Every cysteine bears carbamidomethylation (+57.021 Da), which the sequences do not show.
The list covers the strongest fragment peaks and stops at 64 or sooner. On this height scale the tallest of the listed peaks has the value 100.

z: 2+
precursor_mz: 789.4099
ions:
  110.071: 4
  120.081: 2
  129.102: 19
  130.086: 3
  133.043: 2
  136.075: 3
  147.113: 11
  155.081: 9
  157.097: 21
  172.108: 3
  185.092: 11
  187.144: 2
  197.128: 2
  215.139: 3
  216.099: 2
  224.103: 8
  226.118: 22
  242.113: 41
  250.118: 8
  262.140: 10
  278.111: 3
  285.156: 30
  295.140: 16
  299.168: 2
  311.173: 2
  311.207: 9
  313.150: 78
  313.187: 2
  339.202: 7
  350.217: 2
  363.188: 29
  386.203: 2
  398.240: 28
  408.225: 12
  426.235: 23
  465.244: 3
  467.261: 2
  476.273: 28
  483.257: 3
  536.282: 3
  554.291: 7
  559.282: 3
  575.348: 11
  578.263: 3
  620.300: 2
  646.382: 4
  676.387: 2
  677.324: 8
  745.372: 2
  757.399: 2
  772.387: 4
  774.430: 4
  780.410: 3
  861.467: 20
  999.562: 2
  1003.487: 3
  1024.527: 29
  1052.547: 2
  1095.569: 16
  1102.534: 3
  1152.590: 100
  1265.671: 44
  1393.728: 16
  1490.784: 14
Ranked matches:
- SPGAIGAYSQAVITDK (confidence 0.99)
PTMs: none
Elemental formula: C69H112N18O24
Matched intensity: 89%
Backbone bonds with an ion: 15 of 15
Organism: Nematostella vectensis
Observed mass: 1576.805 Da
Order not shown by the fragments: none
Peak labels: y1 at 147.113; y2 at 262.140; y3 at 363.188; y4 at 476.273; y6 at 646.382; y7 at 774.430; y8 at 861.467; y9 at 1024.527; y10 at 1095.569; y11 at 1152.590; y12 at 1265.671; y14 at 1393.728; y15 at 1490.784; b2 at 185.092; b3 at 242.113; b4 at 313.150; b5 at 426.235; b6 at 483.257; b7 at 554.291; b11 at 1003.487; y1-H2O at 129.102; y1-NH3 at 130.086; b3-H2O at 224.103; b4-H2O at 295.140; b5-H2O at 408.225; b6-H2O at 465.244; b7-H2O at 536.282; a2 at 157.097; a4 at 285.156; a5 at 398.240; p-H2O(2+) at 780.410; internal PG at 155.081; internal IT-CO at 187.144; internal IT-H2O at 197.128; internal IT at 215.139; internal SQ at 216.099; internal PGA at 226.118; internal AIGA at 313.187; internal PGAI at 339.202; internal SQAV at 386.203; internal PGAIGA at 467.261; Imm-Y at 136.075

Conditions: Organism of origin: Nematostella vectensis. Enzyme: trypsin. Data acquired on Q Exactive. Multiply charged fragments may be listed at their singly charged m/z, since the data were charge-deconvoluted.